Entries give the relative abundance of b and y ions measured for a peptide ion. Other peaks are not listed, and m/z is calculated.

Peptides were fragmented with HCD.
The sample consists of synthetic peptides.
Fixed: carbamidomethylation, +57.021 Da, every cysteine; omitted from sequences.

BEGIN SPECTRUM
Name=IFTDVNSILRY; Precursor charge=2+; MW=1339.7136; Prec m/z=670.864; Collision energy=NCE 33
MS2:
- mass=182.0812, height=0.01 (y1)
- mass=261.1598, height=0.31 (b2)
- mass=338.1823, height=0.10 (y2)
- mass=362.2074, height=0.04 (b3)
- mass=451.2664, height=0.11 (y3)
- mass=477.2344, height=0.05 (b4)
- mass=564.3504, height=0.08 (y4)
- mass=651.3824, height=0.19 (y5)
- mass=765.4254, height=0.50 (y6)
- mass=864.4938, height=0.35 (y7)
- mass=979.5208, height=0.34 (y8)
- mass=1080.5684, height=1.00 (y9)
- mass=1227.6368, height=0.16 (y10)
END SPECTRUM

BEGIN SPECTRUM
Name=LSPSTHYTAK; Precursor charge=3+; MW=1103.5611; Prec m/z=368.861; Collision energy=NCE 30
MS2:
- mass=147.1128, height=0.46 (y1)
- mass=201.1234, height=0.65 (b2)
- mass=218.1499, height=0.37 (y2)
- mass=310.1635, height=0.24 (y5^2)
- mass=319.1976, height=0.32 (y3)
- mass=360.6874, height=0.14 (y6^2)
- mass=404.2034, height=0.38 (y7^2)
- mass=452.7298, height=1.00 (y8^2)
- mass=482.2609, height=0.52 (y4)
- mass=496.2458, height=0.19 (y9^2)
- mass=619.3198, height=0.40 (y5)
- mass=720.3675, height=0.41 (y6)
- mass=807.3995, height=0.98 (y7)
END SPECTRUM

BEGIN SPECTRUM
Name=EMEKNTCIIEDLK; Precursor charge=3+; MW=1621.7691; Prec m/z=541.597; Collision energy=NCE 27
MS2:
- mass=147.1128, height=0.11 (y1)
- mass=260.1969, height=0.32 (y2)
- mass=261.0904, height=0.02 (b2)
- mass=309.1789, height=0.12 (y5^2)
- mass=365.7209, height=0.04 (y6^2)
- mass=375.2238, height=0.07 (y3)
- mass=496.2601, height=0.02 (y8^2)
- mass=504.2664, height=0.35 (y4)
- mass=617.3505, height=1.00 (y5)
- mass=681.8503, height=0.22 (y11^2)
- mass=730.4345, height=0.45 (y6)
- mass=747.3705, height=0.07 (y12^2)
- mass=890.4652, height=0.10 (y7)
- mass=893.3492, height=0.04 (b7)
- mass=991.5129, height=0.01 (y8)
- mass=1006.4332, height=0.02 (b8)
- mass=1105.5558, height=0.02 (y9)
END SPECTRUM

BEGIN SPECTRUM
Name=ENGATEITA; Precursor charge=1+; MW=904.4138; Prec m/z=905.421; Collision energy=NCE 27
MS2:
- mass=191.1026, height=0.10 (y2)
- mass=244.0928, height=0.06 (b2)
- mass=301.1143, height=0.18 (b3)
- mass=304.1867, height=0.11 (y3)
- mass=372.1514, height=0.24 (b4)
- mass=433.2293, height=0.04 (y4)
- mass=473.1991, height=0.35 (b5)
- mass=534.2770, height=0.12 (y5)
- mass=602.2416, height=1.00 (b6)
- mass=715.3257, height=0.63 (b7)
- mass=816.3734, height=0.23 (b8)
END SPECTRUM

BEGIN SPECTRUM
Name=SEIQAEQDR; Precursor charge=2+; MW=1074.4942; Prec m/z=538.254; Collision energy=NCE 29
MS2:
- mass=175.1190, height=0.08 (y1)
- mass=217.0819, height=0.76 (b2)
- mass=290.1459, height=0.05 (y2)
- mass=330.1660, height=0.18 (b3)
- mass=373.6750, height=0.08 (y6^2)
- mass=418.2045, height=0.13 (y3)
- mass=430.2170, height=0.30 (y7^2)
- mass=458.2245, height=0.05 (b4)
- mass=529.2617, height=0.10 (b5)
- mass=547.2471, height=0.29 (y4)
- mass=618.2842, height=1.00 (y5)
- mass=746.3428, height=0.90 (y6)
- mass=859.4268, height=0.42 (y7)
END SPECTRUM

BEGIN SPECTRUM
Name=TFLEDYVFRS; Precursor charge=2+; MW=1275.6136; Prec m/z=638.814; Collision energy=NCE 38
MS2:
- mass=249.1234, height=1.00 (b2)
- mass=262.1510, height=0.14 (y2)
- mass=362.2074, height=0.08 (b3)
- mass=409.2194, height=0.22 (y3)
- mass=491.2500, height=0.04 (b4)
- mass=508.2878, height=0.22 (y4)
- mass=671.3511, height=0.82 (y5)
- mass=769.3403, height=0.03 (b6)
- mass=786.3781, height=0.65 (y6)
- mass=915.4207, height=0.83 (y7)
- mass=1028.5048, height=0.92 (y8)
- mass=1175.5731, height=0.03 (y9)
END SPECTRUM

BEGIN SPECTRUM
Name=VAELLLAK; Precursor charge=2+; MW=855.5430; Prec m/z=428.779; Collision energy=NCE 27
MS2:
- mass=147.1128, height=0.08 (y1)
- mass=171.1128, height=0.64 (b2)
- mass=218.1499, height=0.23 (y2)
- mass=300.1554, height=0.13 (b3)
- mass=331.2340, height=0.25 (y3)
- mass=379.2445, height=0.01 (y7^2)
- mass=413.2395, height=0.03 (b4)
- mass=444.3181, height=0.20 (y4)
- mass=526.3235, height=0.02 (b5)
- mass=557.4021, height=0.32 (y5)
- mass=686.4447, height=1.00 (y6)
- mass=757.4818, height=0.93 (y7)
END SPECTRUM

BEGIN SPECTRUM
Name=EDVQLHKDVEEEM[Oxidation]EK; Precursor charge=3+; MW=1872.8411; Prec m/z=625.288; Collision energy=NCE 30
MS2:
- mass=147.1128, height=0.24 (y1)
- mass=245.0768, height=0.61 (b2)
- mass=276.1554, height=0.14 (y2)
- mass=344.1452, height=0.12 (b3)
- mass=405.6629, height=0.02 (y6^2)
- mass=423.1908, height=0.17 (y3)
- mass=455.1971, height=0.10 (y7^2)
- mass=472.2038, height=0.08 (b4)
- mass=483.2380, height=0.13 (b8^2)
- mass=532.7722, height=0.11 (b9^2)
- mass=552.2334, height=0.21 (y4)
- mass=576.7581, height=0.42 (y9^2)
- mass=585.2878, height=0.06 (b5)
- mass=597.2935, height=0.10 (b10^2)
- mass=645.2875, height=1.00 (y10^2)
- mass=681.2760, height=0.45 (y5)
- mass=701.8296, height=0.82 (y11^2)
- mass=726.3361, height=0.11 (b12^2)
- mass=765.8589, height=0.40 (y12^2)
- mass=799.8538, height=0.03 (b13^2)
- mass=810.3186, height=0.58 (y6)
- mass=815.3931, height=0.49 (y13^2)
- mass=850.4418, height=0.04 (b7)
- mass=864.3751, height=0.07 (b14^2)
- mass=872.9066, height=0.23 (y14^2)
- mass=909.3870, height=0.18 (y7)
- mass=965.4687, height=0.03 (b8)
- mass=1024.4139, height=0.33 (y8)
- mass=1152.5089, height=0.20 (y9)
END SPECTRUM

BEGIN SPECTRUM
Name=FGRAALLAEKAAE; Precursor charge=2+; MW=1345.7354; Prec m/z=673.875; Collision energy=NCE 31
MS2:
- mass=148.0604, height=0.08 (y1)
- mass=219.0975, height=0.05 (y2)
- mass=290.1347, height=0.04 (y3)
- mass=361.1983, height=0.03 (b3)
- mass=365.2239, height=0.03 (b7^2)
- mass=400.7425, height=0.03 (b8^2)
- mass=418.2296, height=0.15 (y4)
- mass=432.2354, height=0.01 (b4)
- mass=465.2638, height=0.02 (b9^2)
- mass=503.2725, height=0.03 (b5)
- mass=529.3113, height=0.10 (b10^2)
- mass=547.2722, height=0.04 (y5)
- mass=564.8298, height=1.00 (b11^2)
- mass=600.3484, height=0.53 (b12^2)
- mass=616.3566, height=0.13 (b6)
- mass=618.3093, height=0.04 (y6)
- mass=729.4406, height=0.31 (b7)
- mass=731.3934, height=0.02 (y7)
- mass=800.4777, height=0.38 (b8)
- mass=929.5203, height=0.82 (b9)
- mass=1057.6152, height=0.15 (b10)
- mass=1128.6523, height=0.02 (b11)
END SPECTRUM

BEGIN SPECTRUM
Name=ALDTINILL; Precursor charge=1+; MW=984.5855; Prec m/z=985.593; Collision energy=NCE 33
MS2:
- mass=185.1284, height=0.38 (b2)
- mass=245.1860, height=0.09 (y2)
- mass=300.1554, height=0.30 (b3)
- mass=401.2031, height=1.00 (b4)
- mass=514.2871, height=0.31 (b5)
- mass=628.3301, height=0.45 (b6)
- mass=741.4141, height=0.45 (b7)
- mass=854.4982, height=0.03 (b8)
END SPECTRUM

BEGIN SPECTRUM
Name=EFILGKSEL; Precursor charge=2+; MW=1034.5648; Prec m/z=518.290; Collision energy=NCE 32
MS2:
- mass=132.1019, height=0.21 (y1)
- mass=277.1183, height=0.57 (b2)
- mass=323.6921, height=0.02 (y6^2)
- mass=348.1765, height=0.06 (y3)
- mass=390.2024, height=0.08 (b3)
- mass=476.2715, height=0.17 (y4)
- mass=533.2930, height=1.00 (y5)
- mass=646.3770, height=0.85 (y6)
- mass=759.4611, height=0.27 (y7)
- mass=904.4775, height=0.03 (b8)
END SPECTRUM